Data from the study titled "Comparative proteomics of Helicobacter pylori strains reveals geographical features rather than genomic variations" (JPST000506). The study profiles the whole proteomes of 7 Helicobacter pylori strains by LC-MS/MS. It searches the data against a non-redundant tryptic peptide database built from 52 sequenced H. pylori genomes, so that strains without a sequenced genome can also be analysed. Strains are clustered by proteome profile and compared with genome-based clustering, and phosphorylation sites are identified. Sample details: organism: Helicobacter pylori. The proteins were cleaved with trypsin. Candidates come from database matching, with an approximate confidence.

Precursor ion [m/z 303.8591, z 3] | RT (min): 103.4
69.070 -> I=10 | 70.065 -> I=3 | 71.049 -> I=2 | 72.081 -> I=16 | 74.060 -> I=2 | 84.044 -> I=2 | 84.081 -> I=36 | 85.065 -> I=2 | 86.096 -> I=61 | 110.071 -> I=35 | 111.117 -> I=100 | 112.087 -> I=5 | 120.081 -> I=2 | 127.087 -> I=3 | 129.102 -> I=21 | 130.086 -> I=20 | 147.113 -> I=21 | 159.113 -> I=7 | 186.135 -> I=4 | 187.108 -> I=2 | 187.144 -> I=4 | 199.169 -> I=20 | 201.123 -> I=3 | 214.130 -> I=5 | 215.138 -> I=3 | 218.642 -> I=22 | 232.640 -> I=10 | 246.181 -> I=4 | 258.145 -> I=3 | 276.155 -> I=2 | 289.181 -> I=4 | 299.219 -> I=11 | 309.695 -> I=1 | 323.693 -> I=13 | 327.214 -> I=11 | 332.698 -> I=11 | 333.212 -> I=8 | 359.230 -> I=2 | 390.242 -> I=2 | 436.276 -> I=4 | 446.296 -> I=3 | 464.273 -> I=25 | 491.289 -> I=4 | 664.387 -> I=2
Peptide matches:
  (cam)-RLHLSVK (medium)
Measured neutral mass: 908.555 Da
Interpreted peaks:
y1 +K: 147.113
y1++: 74.060
y2 +V: 246.181
y3 +S: 333.212
y4 +L: 446.296
b1 +(cam)-R: 214.130
b2 +L: 327.214
b3 +H: 464.273
b3++: 232.640
b4++ +L: 289.181
b5 +S: 664.387
b5++: 332.698
y1-H2O: 129.102
y1-NH3: 130.086
y4-NH3++: 215.138
b5-H2O++: 323.693
a1: 186.135
a2: 299.219
a3: 436.276
internal SV-CO: 159.113
internal SV: 187.108
internal LS: 201.123
imm(V): 72.081
imm(K-NH3): 84.081
imm(L/I): 86.096
imm(H): 110.071
imm(R-NH3): 112.087